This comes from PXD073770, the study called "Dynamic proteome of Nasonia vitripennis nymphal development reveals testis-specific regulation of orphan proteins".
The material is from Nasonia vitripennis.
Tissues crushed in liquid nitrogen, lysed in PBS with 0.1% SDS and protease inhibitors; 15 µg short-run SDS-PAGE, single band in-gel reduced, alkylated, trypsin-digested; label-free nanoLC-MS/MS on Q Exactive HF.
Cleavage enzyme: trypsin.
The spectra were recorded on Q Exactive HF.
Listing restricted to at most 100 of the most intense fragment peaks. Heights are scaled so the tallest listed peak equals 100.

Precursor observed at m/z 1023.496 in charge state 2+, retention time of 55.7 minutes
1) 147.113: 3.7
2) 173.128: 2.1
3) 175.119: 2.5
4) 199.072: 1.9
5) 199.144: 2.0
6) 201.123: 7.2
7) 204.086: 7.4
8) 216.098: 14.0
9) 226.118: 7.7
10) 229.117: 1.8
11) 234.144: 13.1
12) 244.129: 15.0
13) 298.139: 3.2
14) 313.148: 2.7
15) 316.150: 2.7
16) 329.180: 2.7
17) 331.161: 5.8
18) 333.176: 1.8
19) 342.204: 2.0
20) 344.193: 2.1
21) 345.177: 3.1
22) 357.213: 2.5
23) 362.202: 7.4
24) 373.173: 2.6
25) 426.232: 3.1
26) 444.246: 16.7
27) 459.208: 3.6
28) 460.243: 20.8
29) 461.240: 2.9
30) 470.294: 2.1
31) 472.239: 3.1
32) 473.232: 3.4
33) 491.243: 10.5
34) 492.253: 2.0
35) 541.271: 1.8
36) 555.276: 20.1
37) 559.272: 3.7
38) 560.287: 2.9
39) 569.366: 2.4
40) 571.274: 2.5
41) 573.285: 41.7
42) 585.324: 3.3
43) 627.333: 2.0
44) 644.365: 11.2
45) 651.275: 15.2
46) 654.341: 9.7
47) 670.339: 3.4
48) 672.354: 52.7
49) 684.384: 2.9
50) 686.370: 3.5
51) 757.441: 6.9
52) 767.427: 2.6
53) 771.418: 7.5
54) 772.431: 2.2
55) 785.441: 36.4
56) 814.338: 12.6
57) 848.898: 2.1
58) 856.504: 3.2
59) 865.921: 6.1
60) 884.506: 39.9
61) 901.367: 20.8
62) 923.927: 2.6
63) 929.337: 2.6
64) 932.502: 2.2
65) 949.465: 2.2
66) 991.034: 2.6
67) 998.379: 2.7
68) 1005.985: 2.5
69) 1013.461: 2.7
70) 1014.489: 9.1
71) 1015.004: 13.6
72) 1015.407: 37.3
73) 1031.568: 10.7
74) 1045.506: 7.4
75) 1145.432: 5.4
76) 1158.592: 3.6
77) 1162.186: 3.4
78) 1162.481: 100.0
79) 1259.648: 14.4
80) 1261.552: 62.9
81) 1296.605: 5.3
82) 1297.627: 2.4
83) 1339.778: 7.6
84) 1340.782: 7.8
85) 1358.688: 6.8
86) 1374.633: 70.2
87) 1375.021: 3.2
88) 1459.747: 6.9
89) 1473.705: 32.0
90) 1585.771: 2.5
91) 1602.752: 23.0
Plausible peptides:
#1 LSDKEVLVFNSYC[Carbamidomethyl]EQSK: 99%
Molecular formula: C89H140N22O31S | Share of listed intensity explained: 77% | Protein: Apolipophorins (100120378, A0A7M7G5E8) | Species: Nasonia vitripennis
Interpreted peaks: 1162.481 [y9] | 1374.633 [y11] | 1261.552 [y10] | 672.354 [b6] | 573.285 [b5] | 884.506 [b8] | 1015.407 [y8] | 785.441 [b7] | 1473.705 [y12] | 1602.752 [y13] | 901.367 [y7] | 555.276 [b5-H2O] | 444.246 [b4] | 651.275 [y5] | 244.129 [internal DK] | 216.098 [internal QS] | 234.144 [y2] | 814.338 [y6] | 1031.568 [b9] | 491.243 [y4] | 654.341 [b6-H2O] | 1014.489 [p-H2O++] | 362.202 [y3] | 201.123 [b2] | 757.441 [a7] | 865.921 [y14++] | 331.161 [internal SDK] | 147.113 [y1] | 473.232 [y4-H2O] | 298.139 [b3-H2O] | 472.239 [internal DKEV] | 345.177 [y3-NH3] | 426.232 [b4-H2O] | 316.150 [b3] | 998.379 [y8-NH3] | 313.148 [internal SDK-H2O] | 373.173 [internal DKE] | 767.427 [b7-H2O] | 357.213 [internal KEV] | 344.193 [y3-H2O] | 470.294 [internal KEVL] | 173.128 [a2] | 342.204 [internal EVL] | 229.117 [internal EV]